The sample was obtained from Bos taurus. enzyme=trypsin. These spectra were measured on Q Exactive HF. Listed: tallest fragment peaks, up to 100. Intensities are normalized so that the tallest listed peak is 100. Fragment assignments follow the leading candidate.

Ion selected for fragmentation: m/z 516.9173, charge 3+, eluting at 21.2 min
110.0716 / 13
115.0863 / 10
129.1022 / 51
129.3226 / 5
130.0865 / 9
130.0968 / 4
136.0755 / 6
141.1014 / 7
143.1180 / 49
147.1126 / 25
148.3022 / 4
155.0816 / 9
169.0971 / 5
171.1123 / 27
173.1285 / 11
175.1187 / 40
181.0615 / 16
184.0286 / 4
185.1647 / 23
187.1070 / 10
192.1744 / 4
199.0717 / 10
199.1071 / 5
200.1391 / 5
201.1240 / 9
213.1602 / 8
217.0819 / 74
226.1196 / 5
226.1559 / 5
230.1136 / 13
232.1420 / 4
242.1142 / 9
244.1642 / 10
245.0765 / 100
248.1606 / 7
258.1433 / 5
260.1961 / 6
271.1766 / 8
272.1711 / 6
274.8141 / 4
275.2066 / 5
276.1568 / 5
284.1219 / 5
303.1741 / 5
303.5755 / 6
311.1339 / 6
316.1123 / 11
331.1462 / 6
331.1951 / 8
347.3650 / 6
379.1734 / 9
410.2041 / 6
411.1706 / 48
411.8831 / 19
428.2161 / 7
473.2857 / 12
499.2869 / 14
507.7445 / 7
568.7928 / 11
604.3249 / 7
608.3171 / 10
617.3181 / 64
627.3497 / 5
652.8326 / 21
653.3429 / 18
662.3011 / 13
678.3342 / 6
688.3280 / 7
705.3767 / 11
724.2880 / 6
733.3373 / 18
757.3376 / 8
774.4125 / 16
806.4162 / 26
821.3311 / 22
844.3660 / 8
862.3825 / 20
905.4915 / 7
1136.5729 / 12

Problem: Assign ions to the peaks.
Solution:
- 147.1126: y1
- 275.2066: y2
- 604.3249: y5
- 705.3767: y6
- 806.4162: y7
- 905.4915: y8
- 1136.5729: y11
- 568.7928: y11²⁺
- 617.3181: y12²⁺
- 411.8831: y12³⁺
- 652.8326: y13²⁺
- 245.0765: b2
- 316.1123: b3
- 844.3660: b9
- 129.1022: y1-H2O
- 130.0865: y1-NH3
- 608.3171: y12-H2O²⁺
- 217.0819: a2
- 226.1196: internal-APG
- 242.1142: internal-PGS
- 428.2161: internal-PGSSV

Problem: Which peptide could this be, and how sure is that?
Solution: DEAPGSSVTTEEAKK (99%)
Likely also present: GLEATDDSPK (2+), giving b2 171.1123, y2 244.1642, y3 331.1951, y6 662.3011, y7 733.3373, y8 862.3825